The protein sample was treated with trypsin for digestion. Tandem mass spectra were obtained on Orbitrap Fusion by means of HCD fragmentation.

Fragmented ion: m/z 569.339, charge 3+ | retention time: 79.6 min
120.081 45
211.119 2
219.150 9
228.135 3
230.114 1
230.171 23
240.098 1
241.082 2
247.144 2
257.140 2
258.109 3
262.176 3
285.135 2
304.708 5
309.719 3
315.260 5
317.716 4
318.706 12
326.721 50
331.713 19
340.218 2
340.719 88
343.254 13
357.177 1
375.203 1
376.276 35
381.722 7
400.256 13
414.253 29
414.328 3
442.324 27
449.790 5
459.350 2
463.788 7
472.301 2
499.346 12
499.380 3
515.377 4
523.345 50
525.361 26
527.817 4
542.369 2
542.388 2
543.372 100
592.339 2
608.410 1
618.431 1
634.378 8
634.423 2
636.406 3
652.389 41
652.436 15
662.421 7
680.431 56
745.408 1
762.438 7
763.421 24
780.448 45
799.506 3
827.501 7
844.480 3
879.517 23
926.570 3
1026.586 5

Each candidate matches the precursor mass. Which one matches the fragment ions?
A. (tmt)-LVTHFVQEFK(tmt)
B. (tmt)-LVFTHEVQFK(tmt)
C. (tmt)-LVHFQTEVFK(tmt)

A, sequence (tmt)-LVTHFVQEFK(tmt). Count of matched b and y ions: 18 for A, 9 for B and 6 for C.

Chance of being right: 99%
Ions assigned: 120.081 -> imm. F; 219.150 -> internal-FV-28; 228.135 -> internal-VQ; 230.114 -> internal-QE-28; 230.171 -> whole tag; 240.098 -> internal-QE-18; 247.144 -> internal-FV; 257.140 -> internal-HF-28; 258.109 -> internal-QE; 262.176 -> y2^2; 285.135 -> internal-HF; 315.260 -> a1; 331.713 -> b4-18^2; 340.719 -> b4^2; 343.254 -> b1; 357.177 -> internal-VQE; 375.203 -> internal-FVQ; 376.276 -> y1; 381.722 -> y4-18^2; 414.253 -> b5^2; 414.328 -> a2; 442.324 -> b2; 463.788 -> b6^2; 515.377 -> a3; 523.345 -> y2; 525.361 -> b3-18; 527.817 -> b7^2; 543.372 -> b3; 592.339 -> b8^2; 634.378 -> y3-18; 652.389 -> y3; 652.436 -> a4; 662.421 -> b4-18; 680.431 -> b4; 762.438 -> y4-18; 763.421 -> y4-17; 780.448 -> y4; 799.506 -> a5; 827.501 -> b5; 879.517 -> y5; 926.570 -> b6; 1026.586 -> y6